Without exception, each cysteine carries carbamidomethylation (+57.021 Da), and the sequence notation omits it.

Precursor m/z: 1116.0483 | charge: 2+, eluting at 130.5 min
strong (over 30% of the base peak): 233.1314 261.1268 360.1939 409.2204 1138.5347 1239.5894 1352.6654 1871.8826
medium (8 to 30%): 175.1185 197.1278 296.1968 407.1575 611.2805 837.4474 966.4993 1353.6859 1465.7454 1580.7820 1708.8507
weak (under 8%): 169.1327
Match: M[Oxidation]LVYQDLLTGDELLSDSFR [high, 99%]
Modifications: oxidation on M1; Elemental formula: C98H155N23O34S; Theoretical neutral mass: 2230.0828 Da; Mass error: -0.3 ppm; Explained intensity: 96%; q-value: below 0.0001; Neutral mass: 2230.082 Da
Ions assigned: 360.1939 [b3] | 261.1268 [b2] | 1239.5894 [y11] | 1871.8826 [y16] | 233.1314 [a2] | 409.2204 [y3] | 1138.5347 [y10] | 1352.6654 [y12] | 1465.7454 [y13] | 1708.8507 [y15] | 837.4474 [y7] | 966.4993 [y8] | 611.2805 [y5] | 1580.7820 [y14] | 197.1278 [b2-CH4SO] | 407.1575 [internal YQD] | 296.1968 [b3-CH4SO] | 175.1185 [y1]

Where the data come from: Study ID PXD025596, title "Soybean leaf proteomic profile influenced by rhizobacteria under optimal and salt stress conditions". In terms of species, the sample is from Glycine max. Conditions of this sample: material: leaf; setting: growth chamber, vermiculite; time: 28 days after planting. The peptides result from digestion with trypsin. The data come from Q Exactive HF.